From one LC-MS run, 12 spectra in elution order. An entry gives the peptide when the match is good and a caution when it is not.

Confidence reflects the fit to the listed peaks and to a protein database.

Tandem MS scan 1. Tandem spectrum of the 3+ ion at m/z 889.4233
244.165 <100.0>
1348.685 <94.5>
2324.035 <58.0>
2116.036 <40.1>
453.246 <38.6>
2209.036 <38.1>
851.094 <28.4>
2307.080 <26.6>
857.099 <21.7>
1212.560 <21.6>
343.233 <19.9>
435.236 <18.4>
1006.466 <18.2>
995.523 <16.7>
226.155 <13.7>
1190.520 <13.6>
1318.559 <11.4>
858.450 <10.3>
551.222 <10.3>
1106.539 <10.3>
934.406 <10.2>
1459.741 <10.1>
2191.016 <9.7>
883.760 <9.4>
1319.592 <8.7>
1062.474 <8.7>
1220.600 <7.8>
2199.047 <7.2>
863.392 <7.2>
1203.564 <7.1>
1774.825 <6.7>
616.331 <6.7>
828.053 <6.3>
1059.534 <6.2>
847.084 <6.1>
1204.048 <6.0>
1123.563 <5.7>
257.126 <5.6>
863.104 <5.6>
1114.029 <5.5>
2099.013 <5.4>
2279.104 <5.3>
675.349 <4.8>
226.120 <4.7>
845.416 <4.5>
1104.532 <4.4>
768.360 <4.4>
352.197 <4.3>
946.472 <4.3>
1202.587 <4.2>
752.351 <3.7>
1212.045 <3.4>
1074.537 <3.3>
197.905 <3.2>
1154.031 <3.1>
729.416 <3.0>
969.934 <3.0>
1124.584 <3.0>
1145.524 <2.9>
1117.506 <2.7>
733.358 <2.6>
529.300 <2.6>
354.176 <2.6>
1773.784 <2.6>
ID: KGPS(+79.97)TPSQAQQQPQQHELSADVPK
Conf.: fair
Next best: KGPST(+79.97)PSQAQQQPQQHELSADVPK - speculative
The fragments leave the site open.
Annotated peaks (first sequence): 244.165 [y2]; 343.233 [y3]; 529.300 [y5]; 616.331 [y6]; 729.416 [y7]; 858.450 [y8]; 995.523 [y9]; 1123.563 [y10]; 1348.685 [y12]; 2116.036 [y19]; 551.222 [b5]; 934.406 [b9]; 1062.474 [b10]; 1190.520 [b11]; 1318.559 [b12]; 2209.036 [b20]; 2324.035 [b21]; 1212.045 [b22²⁺]; 226.155 [y2-H2O]; 1106.539 [y10-NH3]; 1459.741 [y13-NH3]; 2099.013 [y19-NH3]; 2199.047 [y20-H2O]; 352.197 [b4-H3PO4]; 453.246 [b5-H3PO4]; 1220.600 [b12-H3PO4]; 2191.016 [b20-H2O]; 883.760 [precursor-NH3³⁺]; 226.120 [internal QP]; 257.126 [internal QQ]; 354.176 [internal QQP]; 733.358 [internal PQQHEL]

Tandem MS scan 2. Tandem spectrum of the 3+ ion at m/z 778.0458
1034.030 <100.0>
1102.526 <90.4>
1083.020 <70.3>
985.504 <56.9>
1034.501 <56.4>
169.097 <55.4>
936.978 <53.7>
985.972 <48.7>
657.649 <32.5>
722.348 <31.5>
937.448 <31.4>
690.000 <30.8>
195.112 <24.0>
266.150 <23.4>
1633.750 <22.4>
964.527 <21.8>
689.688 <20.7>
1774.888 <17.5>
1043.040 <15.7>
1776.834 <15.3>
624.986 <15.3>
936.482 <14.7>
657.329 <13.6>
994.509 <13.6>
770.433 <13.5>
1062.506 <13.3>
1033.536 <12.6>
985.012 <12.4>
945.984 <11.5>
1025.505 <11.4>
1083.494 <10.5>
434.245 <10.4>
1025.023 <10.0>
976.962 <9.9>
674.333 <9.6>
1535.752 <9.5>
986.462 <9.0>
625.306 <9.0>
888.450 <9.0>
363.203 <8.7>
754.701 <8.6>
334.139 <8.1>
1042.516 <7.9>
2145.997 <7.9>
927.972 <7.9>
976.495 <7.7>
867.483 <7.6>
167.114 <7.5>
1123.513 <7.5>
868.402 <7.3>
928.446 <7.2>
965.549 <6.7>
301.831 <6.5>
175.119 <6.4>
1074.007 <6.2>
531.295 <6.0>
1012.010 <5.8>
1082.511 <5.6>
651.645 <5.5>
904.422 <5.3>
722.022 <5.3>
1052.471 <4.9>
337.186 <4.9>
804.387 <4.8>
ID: APPPPPAAPPRT(+79.97)PTTESFHQR
Conf.: good
Next best: -
Annotated peaks: 175.119 [y1]; 674.333 [y5]; 904.422 [y7]; 1102.526 [y9]; 1633.750 [y13]; 1082.511 [y19²⁺]; 169.097 [b2]; 266.150 [b3]; 363.203 [b4]; 1535.752 [y13-H3PO4]; 1774.888 [y16-H3PO4]; 936.482 [y17-H3PO4²⁺]; 976.962 [y17-NH3²⁺]; 985.012 [y18-H3PO4²⁺]; 2145.997 [y19-H2O]; 1033.536 [y19-H3PO4²⁺]; 1074.007 [y19-NH3²⁺]; 337.186 [internal PPAA]; 531.295 [internal PPPPAA]

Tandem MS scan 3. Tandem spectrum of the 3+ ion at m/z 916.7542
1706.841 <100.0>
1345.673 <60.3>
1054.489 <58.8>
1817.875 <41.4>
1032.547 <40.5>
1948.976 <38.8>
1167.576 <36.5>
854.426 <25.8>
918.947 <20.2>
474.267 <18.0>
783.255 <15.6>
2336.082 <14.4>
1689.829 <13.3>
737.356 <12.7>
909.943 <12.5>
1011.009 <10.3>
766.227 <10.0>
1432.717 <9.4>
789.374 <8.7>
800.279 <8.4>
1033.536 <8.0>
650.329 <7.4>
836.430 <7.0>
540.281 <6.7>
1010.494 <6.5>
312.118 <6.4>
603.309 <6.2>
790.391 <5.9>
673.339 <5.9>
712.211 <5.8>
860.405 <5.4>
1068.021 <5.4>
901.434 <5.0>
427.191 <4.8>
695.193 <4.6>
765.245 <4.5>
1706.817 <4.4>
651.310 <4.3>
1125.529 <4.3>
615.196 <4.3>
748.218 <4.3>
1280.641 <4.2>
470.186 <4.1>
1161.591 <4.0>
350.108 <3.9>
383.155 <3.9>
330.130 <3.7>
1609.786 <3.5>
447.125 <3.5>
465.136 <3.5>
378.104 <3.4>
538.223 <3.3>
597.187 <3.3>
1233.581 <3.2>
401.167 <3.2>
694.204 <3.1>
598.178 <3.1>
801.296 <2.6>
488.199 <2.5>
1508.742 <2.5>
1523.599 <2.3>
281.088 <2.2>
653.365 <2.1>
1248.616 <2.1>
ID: NGD(-18.01)GSSDNAIEPTNNIIHGAGEEPTTR
Conf.: tentative
Next best: NGDGSSD(-18.01)NAIEPTNNIIHGAGEEPTTR - speculative; NGDGS(-18.01)SDNAIEPTNNIIHGAGEEPTTR - speculative; NGDGSS(-18.01)DNAIEPTNNIIHGAGEEPTTR - speculative
The fragments leave the site open.
Annotated peaks (first sequence): 474.267 [y4]; 603.309 [y5]; 789.374 [y7]; 860.405 [y8]; 1054.489 [y10]; 1167.576 [y11]; 1280.641 [y12]; 1508.742 [y14]; 1609.786 [y15]; 1706.841 [y16]; 1948.976 [y18]; 1010.494 [y19²⁺]; 2336.082 [y22]; 615.196 [b7]; 800.279 [b9]; 1689.829 [y16-NH3]; 1817.875 [y17-H2O]; 909.943 [y17-NH3²⁺]; 597.187 [b7-H2O]; 598.178 [b7-NH3]; 712.211 [b8-NH3]; 783.255 [b9-NH3]; 427.191 [internal PTNN]; 540.281 [internal PTNNI]; 653.365 [internal PTNNII]

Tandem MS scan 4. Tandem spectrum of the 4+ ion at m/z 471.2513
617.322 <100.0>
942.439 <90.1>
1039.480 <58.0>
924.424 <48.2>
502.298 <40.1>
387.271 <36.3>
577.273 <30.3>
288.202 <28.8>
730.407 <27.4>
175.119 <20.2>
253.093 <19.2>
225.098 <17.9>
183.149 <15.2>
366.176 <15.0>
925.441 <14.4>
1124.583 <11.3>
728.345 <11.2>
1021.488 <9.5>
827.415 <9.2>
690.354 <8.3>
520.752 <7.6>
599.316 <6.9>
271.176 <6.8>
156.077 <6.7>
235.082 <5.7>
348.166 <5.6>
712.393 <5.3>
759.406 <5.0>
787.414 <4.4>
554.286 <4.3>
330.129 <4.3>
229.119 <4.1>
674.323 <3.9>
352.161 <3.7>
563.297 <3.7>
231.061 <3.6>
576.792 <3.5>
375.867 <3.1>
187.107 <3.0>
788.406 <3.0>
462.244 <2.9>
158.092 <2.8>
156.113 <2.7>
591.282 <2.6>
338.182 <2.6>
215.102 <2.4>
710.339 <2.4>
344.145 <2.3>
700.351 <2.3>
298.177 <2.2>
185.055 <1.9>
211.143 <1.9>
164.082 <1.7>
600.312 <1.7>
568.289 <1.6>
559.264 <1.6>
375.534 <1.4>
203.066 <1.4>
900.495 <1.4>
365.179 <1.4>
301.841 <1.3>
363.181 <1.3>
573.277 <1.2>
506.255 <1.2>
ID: N(+0.98)HLPQHVDPIIDDVIR
Conf.: firm
Next best: -
Annotated peaks: 175.119 [y1]; 288.202 [y2]; 387.271 [y3]; 502.298 [y4]; 617.322 [y5]; 730.407 [y6]; 253.093 [b2]; 366.176 [b3]; 591.282 [b5]; 728.345 [b6]; 827.415 [b7]; 942.439 [b8]; 576.792 [b10²⁺]; 158.092 [y1-NH3]; 271.176 [y2-NH3]; 599.316 [y5-H2O]; 712.393 [y6-H2O]; 235.082 [b2-H2O]; 348.166 [b3-H2O]; 573.277 [b5-H2O]; 710.339 [b6-H2O]; 924.424 [b8-H2O]; 1021.488 [b9-H2O]; 225.098 [a2]; 338.182 [a3]; 700.351 [a6]; 183.149 [internal LP-CO]; 187.107 [internal VD-CO]; 203.066 [internal DD-CO]; 211.143 [internal LP]; 215.102 [internal VD]; 229.119 [internal ID]; 231.061 [internal DD]; 330.129 [internal DDV]; 344.145 [internal IDD]; 352.161 [internal HVD]; 462.244 [internal PQHV]; 577.273 [internal PQHVD]; 674.323 [internal PQHVDP]

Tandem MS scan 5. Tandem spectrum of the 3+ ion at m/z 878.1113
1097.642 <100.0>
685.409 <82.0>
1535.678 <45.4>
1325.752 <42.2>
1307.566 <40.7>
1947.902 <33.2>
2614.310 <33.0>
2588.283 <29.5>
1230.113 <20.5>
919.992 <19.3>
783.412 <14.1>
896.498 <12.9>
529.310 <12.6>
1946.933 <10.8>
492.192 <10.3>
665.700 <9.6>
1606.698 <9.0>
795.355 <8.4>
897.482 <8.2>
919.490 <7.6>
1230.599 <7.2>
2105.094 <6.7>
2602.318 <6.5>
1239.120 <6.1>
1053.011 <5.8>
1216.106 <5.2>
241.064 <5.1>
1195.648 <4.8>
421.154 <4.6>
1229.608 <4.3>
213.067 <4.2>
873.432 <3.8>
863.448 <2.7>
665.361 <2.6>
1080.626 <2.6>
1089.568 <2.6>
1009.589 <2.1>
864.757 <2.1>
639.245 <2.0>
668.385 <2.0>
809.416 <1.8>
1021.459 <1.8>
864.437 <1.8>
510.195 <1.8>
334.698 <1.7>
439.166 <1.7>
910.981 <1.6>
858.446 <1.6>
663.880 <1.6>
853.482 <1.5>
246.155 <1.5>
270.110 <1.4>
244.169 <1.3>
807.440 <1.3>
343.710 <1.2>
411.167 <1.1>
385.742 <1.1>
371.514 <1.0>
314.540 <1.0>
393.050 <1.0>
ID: C(+39.99)PPTAERPQATDIDAIIDRPSVAR
Conf.: fair
Next best: -
Annotated peaks: 246.155 [y2]; 529.310 [y5]; 685.409 [y6]; 1097.642 [y10]; 1325.752 [y12]; 919.490 [y17²⁺]; 241.064 [b2]; 439.166 [b4]; 510.195 [b5]; 639.245 [b6]; 795.355 [b7]; 1307.566 [b12]; 1535.678 [b14]; 1606.698 [b15]; 1947.902 [b18]; 1229.608 [b23²⁺]; 668.385 [y6-NH3]; 334.698 [y6-NH3²⁺]; 783.412 [y7-NH3]; 896.498 [y8-NH3]; 1009.589 [y9-NH3]; 1080.626 [y10-NH3]; 1195.648 [y11-NH3]; 910.981 [y17-NH3²⁺]; 2105.094 [y19-H2O]; 421.154 [b4-H2O]; 492.192 [b5-H2O]; 213.067 [a2]; 411.167 [a4]

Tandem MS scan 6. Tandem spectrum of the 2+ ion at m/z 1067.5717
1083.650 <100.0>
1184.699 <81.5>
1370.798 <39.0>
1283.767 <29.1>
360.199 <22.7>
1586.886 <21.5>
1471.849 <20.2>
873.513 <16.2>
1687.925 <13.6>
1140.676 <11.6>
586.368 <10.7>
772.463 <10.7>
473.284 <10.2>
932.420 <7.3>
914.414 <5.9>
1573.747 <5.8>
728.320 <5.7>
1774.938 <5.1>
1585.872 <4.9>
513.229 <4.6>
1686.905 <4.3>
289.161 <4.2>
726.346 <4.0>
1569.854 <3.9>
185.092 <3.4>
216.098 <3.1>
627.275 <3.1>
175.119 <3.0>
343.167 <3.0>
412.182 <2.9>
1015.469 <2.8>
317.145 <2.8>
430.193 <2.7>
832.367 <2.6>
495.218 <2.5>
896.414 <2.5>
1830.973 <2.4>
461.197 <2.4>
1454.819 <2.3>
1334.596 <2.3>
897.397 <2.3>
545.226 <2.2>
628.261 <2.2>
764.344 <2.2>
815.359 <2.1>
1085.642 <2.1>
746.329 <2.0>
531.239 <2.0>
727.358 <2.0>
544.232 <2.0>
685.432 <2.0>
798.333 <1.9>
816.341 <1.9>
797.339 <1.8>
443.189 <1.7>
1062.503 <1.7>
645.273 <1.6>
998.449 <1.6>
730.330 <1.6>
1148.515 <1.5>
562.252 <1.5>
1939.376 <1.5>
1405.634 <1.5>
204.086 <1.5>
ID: TTTGSTNTSVTPITSVLIANR
Conf.: firm
Next best: -
Annotated peaks: 175.119 [y1]; 289.161 [y2]; 360.199 [y3]; 473.284 [y4]; 586.368 [y5]; 685.432 [y6]; 772.463 [y7]; 873.513 [y8]; 1083.650 [y10]; 1184.699 [y11]; 1283.767 [y12]; 1370.798 [y13]; 1471.849 [y14]; 1585.872 [y15]; 1830.973 [y18]; 764.344 [b8]; 1774.938 [b18]; 1454.819 [y14-NH3]; 185.092 [b2-H2O]; 343.167 [b4-H2O]; 430.193 [b5-H2O]; 531.239 [b6-H2O]; 645.273 [b7-H2O]; 746.329 [b8-H2O]; 932.420 [b10-H2O]; 216.098 [internal TN]; 317.145 [internal TNT]

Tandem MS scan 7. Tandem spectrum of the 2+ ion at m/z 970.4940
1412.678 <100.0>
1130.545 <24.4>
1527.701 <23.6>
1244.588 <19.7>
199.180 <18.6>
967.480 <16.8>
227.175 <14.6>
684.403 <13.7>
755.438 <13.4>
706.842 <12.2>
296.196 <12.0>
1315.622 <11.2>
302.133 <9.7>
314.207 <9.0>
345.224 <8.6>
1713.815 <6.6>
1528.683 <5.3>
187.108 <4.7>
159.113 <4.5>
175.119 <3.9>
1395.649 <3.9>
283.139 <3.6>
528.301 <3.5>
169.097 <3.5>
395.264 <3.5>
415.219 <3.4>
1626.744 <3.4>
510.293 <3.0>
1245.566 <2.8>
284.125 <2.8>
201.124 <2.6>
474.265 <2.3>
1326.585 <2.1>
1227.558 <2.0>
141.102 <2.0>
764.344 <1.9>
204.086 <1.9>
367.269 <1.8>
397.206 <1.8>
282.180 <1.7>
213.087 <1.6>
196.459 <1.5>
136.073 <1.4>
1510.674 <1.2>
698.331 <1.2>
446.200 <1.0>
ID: LLSVDPANYD(-18.01)DAPLEGIR
Conf.: tentative
Next best: LLSVDPANYDD(-18.01)APLEGIR - tentative
The fragments leave the site open.
Annotated peaks (first sequence): 175.119 [y1]; 345.224 [y3]; 474.265 [y4]; 684.403 [y6]; 755.438 [y7]; 967.480 [y9]; 1130.545 [y10]; 1244.588 [y11]; 1315.622 [y12]; 1412.678 [y13]; 706.842 [y13²⁺]; 1527.701 [y14]; 1713.815 [y16]; 227.175 [b2]; 314.207 [b3]; 528.301 [b5]; 1227.558 [y11-NH3]; 1395.649 [y13-NH3]; 698.331 [y13-NH3²⁺]; 1510.674 [y14-NH3]; 296.196 [b3-H2O]; 395.264 [b4-H2O]; 510.293 [b5-H2O]; 199.180 [a2]; 141.102 [internal PA-CO]; 159.113 [internal SV-CO]; 169.097 [internal PA]; 187.108 [internal SV]; 201.124 [internal LS]; 213.087 [internal DP]; 282.180 [internal APL]; 283.139 [internal PAN]; 284.125 [internal DPA]; 302.133 [internal SVD]; 397.206 [internal DAPL]; 415.219 [internal LSVD]; 446.200 [internal PANY]; 136.073 [Imm-Y]

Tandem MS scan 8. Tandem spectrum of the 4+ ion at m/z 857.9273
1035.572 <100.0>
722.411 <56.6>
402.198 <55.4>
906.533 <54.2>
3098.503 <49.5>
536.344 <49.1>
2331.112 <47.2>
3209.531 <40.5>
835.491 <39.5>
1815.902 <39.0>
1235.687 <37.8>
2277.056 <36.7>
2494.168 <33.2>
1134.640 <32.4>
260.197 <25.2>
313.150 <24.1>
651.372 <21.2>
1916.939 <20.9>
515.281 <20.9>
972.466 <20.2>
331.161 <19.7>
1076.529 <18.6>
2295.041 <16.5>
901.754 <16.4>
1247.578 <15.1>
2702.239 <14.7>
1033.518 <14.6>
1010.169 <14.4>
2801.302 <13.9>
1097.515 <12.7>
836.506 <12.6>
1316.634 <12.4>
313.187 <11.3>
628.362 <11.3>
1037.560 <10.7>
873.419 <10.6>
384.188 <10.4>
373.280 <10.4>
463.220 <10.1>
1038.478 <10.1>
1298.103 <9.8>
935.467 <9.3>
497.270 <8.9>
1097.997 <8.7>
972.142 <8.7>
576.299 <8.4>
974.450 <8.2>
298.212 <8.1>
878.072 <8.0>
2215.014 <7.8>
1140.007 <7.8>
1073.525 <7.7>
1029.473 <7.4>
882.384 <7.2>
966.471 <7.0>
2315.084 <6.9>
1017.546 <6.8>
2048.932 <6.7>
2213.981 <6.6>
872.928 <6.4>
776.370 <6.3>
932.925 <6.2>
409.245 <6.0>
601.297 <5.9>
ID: unknown

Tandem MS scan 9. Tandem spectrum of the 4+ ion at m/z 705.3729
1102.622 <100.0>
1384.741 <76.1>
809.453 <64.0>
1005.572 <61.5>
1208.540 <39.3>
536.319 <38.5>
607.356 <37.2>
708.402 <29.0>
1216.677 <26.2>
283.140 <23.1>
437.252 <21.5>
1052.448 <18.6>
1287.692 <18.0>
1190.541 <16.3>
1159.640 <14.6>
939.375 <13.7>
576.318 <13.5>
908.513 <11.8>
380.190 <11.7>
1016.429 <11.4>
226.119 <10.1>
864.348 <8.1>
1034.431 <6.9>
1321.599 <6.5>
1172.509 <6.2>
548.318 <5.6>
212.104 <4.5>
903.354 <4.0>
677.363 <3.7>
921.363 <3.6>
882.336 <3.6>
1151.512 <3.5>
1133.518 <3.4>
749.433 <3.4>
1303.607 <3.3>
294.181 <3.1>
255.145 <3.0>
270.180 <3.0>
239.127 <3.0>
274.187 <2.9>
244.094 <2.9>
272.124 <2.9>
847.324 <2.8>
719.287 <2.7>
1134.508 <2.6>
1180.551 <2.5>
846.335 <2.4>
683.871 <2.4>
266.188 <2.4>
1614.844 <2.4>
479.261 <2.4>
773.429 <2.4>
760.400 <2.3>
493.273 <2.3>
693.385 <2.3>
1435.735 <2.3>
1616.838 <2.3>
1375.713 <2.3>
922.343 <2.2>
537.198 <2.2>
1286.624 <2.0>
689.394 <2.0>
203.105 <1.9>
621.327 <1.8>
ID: STTGEDQYGLVGILPAGGPPVTTAVYVR
Conf.: firm
Next best: -
Annotated peaks: 274.187 [y2]; 437.252 [y3]; 536.319 [y4]; 607.356 [y5]; 708.402 [y6]; 809.453 [y7]; 908.513 [y8]; 1005.572 [y9]; 1102.622 [y10]; 1159.640 [y11]; 1216.677 [y12]; 1287.692 [y13]; 1384.741 [y14]; 749.433 [y15²⁺]; 719.287 [b7]; 882.336 [b8]; 939.375 [b9]; 1052.448 [b10]; 1151.512 [b11]; 1208.540 [b12]; 683.871 [y14-H2O²⁺]; 272.124 [b3-H2O]; 864.348 [b8-H2O]; 921.363 [b9-H2O]; 922.343 [b9-NH3]; 1034.431 [b10-H2O]; 1133.518 [b11-H2O]; 1134.508 [b11-NH3]; 1190.541 [b12-H2O]; 1303.607 [b13-H2O]; 1180.551 [a12]; 212.104 [internal GGP]; 226.119 [internal PAG]; 244.094 [internal DQ]; 270.180 [internal GLV]; 283.140 [internal PAGG]; 294.181 [internal PPV]; 380.190 [internal PAGGP]

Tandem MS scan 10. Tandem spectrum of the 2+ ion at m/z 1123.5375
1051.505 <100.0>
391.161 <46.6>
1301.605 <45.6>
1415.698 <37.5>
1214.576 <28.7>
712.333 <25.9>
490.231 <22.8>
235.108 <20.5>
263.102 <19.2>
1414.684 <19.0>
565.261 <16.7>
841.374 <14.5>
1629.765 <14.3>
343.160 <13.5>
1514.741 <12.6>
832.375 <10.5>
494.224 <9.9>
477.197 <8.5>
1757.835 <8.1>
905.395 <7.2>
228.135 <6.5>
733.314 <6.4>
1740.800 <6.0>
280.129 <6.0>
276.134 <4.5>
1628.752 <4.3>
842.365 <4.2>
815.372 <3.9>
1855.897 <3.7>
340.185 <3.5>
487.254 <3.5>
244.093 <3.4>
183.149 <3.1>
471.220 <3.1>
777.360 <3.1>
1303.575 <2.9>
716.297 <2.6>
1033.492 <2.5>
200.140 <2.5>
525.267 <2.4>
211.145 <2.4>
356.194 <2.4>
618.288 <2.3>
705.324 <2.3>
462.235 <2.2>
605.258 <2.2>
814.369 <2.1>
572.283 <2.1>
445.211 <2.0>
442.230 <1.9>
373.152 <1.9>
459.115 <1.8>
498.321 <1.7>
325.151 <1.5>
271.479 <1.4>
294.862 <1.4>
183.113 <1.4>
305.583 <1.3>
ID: DFQVQDVISYPIEFAW(+31.99)EK
Conf.: good
Next best: -
Annotated peaks: 494.224 [y3]; 565.261 [y4]; 712.333 [y5]; 841.374 [y6]; 1051.505 [y8]; 1214.576 [y9]; 1301.605 [y10]; 1414.684 [y11]; 1855.897 [y15]; 263.102 [b2]; 391.161 [b3]; 490.231 [b4]; 618.288 [b5]; 733.314 [b6]; 832.375 [b7]; 477.197 [y3-NH3]; 1033.492 [y8-H2O]; 373.152 [b3-H2O]; 716.297 [b6-NH3]; 814.369 [b7-H2O]; 235.108 [a2]; 462.235 [a4]; 705.324 [a6]; 183.149 [internal PI-CO]; 200.140 [internal QV-CO]; 211.145 [internal PI]; 228.135 [internal QV]; 244.093 [internal QD]; 276.134 [internal FQ]; 340.185 [internal PIE]; 343.160 [internal VQD]; 356.194 [internal QVQ]; 442.230 [internal VQDV]; 471.220 [internal QVQD]; 487.254 [internal PIEF]

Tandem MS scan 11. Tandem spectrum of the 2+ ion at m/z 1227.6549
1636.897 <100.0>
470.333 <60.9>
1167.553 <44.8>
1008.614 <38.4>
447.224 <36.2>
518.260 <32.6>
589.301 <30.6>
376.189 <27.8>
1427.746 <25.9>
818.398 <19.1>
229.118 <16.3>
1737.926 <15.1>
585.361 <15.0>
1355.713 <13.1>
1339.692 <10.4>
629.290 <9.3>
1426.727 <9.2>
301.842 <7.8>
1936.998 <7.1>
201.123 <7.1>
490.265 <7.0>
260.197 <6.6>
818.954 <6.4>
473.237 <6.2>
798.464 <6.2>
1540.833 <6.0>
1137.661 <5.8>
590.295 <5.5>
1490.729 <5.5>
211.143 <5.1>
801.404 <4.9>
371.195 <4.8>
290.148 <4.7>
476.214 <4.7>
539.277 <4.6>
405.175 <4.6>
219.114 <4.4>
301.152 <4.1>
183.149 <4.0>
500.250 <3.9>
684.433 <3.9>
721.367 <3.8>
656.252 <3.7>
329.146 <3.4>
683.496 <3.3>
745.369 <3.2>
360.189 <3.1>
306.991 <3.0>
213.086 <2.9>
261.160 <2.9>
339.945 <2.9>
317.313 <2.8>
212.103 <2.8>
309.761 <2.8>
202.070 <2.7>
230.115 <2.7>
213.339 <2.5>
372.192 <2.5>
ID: DIFAAAQTPIAW(+31.99)EPINVDPILK
Conf.: good
Next best: -
Annotated peaks: 260.197 [y2]; 470.333 [y4]; 585.361 [y5]; 684.433 [y6]; 798.464 [y7]; 1008.614 [y9]; 1137.661 [y10]; 1355.713 [y11]; 1636.897 [y14]; 818.954 [y14²⁺]; 1737.926 [y15]; 229.118 [b2]; 376.189 [b3]; 447.224 [b4]; 518.260 [b5]; 589.301 [b6]; 818.398 [b8]; 500.250 [b5-H2O]; 201.123 [a2]; 490.265 [a5]; 183.149 [internal PI-CO]; 211.143 [internal PI]; 212.103 [internal QT-H2O]; 213.086 [internal DP]; 219.114 [internal FA]; 230.115 [internal QT]; 261.160 [internal IF]; 290.148 [internal FAA]; 301.152 [internal AQT]; 329.146 [internal NVD]; 629.290 [internal PIAW(+31.99)E]

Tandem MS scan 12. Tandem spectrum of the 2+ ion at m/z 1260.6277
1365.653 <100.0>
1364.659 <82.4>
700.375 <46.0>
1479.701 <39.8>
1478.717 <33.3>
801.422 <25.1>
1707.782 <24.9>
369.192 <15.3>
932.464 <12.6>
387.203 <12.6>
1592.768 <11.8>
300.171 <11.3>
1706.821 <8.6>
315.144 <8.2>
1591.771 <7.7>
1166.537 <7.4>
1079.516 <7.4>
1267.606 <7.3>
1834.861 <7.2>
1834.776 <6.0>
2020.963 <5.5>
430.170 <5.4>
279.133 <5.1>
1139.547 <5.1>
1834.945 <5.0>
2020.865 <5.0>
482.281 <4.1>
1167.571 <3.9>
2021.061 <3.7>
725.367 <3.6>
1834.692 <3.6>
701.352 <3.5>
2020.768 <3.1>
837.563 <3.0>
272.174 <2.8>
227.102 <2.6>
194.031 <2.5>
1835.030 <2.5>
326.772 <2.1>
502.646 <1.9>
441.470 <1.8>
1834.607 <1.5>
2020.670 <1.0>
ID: LWSIWQDLNPTSFMTPRPAPY
Conf.: firm
Next best: -
Annotated peaks: 279.133 [y2]; 700.375 [y6]; 801.422 [y7]; 932.464 [y8]; 1079.516 [y9]; 1267.606 [y11]; 1364.659 [y12]; 1478.717 [y13]; 1591.771 [y14]; 1706.821 [y15]; 1834.861 [y16]; 2020.963 [y17]; 300.171 [b2]; 387.203 [b3]; 369.192 [b3-H2O]; 482.281 [b4-H2O]; 1139.547 [b9-NH3]; 272.174 [a2]; 315.144 [internal WQ]; 430.170 [internal WQD]; 1365.653 [y12 13C]; 1592.768 [y14 13C]

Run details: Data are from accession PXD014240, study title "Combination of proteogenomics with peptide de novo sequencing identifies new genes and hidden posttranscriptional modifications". The sample was taken from Sordaria macrospora. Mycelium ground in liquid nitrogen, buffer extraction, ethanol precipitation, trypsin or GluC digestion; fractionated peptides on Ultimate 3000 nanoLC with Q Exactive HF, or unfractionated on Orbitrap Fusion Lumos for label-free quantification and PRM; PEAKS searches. Recorded for this sample: strain: R19027 (wild type); genotype: wild type; genome: PRJNA391581; material: mycelium; time: 7 days; medium: BMM liquid medium; method: trypsin digestion, pH 8. Enzymatic digestion was performed using trypsin.